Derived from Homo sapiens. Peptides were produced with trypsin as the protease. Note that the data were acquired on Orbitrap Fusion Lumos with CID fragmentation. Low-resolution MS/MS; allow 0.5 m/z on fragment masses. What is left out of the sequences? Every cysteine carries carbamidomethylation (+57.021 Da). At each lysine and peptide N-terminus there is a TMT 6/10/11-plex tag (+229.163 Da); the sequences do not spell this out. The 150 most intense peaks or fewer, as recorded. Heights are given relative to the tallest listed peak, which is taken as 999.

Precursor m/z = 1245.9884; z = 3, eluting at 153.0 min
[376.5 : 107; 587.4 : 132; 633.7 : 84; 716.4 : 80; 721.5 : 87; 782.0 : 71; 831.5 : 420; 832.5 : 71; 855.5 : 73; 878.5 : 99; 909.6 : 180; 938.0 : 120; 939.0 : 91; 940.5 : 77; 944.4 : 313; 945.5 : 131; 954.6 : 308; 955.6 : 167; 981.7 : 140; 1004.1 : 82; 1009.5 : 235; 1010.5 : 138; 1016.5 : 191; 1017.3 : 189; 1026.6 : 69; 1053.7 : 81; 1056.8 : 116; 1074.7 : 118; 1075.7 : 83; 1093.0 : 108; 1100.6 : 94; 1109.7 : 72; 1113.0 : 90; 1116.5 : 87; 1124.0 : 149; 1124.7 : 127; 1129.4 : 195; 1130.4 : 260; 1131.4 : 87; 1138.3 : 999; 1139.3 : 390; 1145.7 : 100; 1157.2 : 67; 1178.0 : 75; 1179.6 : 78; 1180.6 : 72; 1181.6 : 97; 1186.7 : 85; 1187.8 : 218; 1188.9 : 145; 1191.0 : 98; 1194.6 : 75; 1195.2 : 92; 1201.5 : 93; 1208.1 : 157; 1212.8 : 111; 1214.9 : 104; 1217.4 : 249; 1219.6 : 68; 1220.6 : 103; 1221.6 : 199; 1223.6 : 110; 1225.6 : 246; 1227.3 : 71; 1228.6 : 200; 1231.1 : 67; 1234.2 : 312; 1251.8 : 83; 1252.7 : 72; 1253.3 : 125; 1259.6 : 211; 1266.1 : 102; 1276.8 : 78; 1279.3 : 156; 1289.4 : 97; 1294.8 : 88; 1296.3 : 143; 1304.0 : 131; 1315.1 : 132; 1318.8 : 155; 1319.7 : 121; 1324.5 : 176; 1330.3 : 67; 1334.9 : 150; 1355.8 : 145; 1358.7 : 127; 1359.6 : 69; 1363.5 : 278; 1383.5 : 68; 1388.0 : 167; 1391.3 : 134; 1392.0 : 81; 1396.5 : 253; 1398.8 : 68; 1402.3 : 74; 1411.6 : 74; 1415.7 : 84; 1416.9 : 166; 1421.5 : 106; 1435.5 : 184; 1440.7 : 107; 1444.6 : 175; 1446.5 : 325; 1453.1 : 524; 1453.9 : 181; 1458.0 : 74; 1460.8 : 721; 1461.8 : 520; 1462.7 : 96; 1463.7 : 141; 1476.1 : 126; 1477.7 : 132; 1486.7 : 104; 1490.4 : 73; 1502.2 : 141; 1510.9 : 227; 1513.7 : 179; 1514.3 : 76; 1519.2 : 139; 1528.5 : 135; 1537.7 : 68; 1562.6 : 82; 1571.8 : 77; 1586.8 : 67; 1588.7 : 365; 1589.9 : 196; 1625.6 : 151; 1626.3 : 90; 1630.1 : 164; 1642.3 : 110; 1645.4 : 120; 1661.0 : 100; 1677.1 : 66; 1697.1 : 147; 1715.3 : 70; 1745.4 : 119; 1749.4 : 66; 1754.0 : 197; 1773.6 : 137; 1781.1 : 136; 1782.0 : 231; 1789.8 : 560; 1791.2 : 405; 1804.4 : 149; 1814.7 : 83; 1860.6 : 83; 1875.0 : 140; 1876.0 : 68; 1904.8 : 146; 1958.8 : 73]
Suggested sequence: NAATEDLWESLEN(deam)ASGKPIAAVMNTWTK
Assignment confidence: highly likely, 95%
Not ruled out: n/a
Precursor mass error: -0.0 ppm | Matched intensity: 31% | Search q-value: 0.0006 | Protein: Puromycin-sensitive aminopeptidase (NPEPPS, P55786) | Protein positions: 472-499 | Precursor neutral mass: 3734.943 Da
Explained peaks: b4 at 587.4; b5 at 716.4; b6 at 831.5; b6 isotope at 832.5; y5 at 878.5; y12²⁺ at 909.6; b7 at 944.4; b7 isotope at 945.5; y14²⁺ at 981.7; y6 at 1009.5; y6 isotope at 1010.5; y16²⁺ at 1074.7; b8 at 1130.4; b8 isotope at 1131.4; b17²⁺ at 1138.3; b18-H2O²⁺ at 1178.0; y8 at 1179.6; y8 isotope at 1180.6; b9 at 1259.6; b20²⁺ at 1279.3; y20²⁺ at 1304.0; y22²⁺ at 1453.1; y11 at 1460.8; y11 isotope at 1461.8; b24²⁺ at 1486.7; y23²⁺ at 1510.9; b12-NH3 at 1571.8; b12 at 1588.7; y27²⁺ at 1697.1; y13 at 1875.0; y13 isotope at 1876.0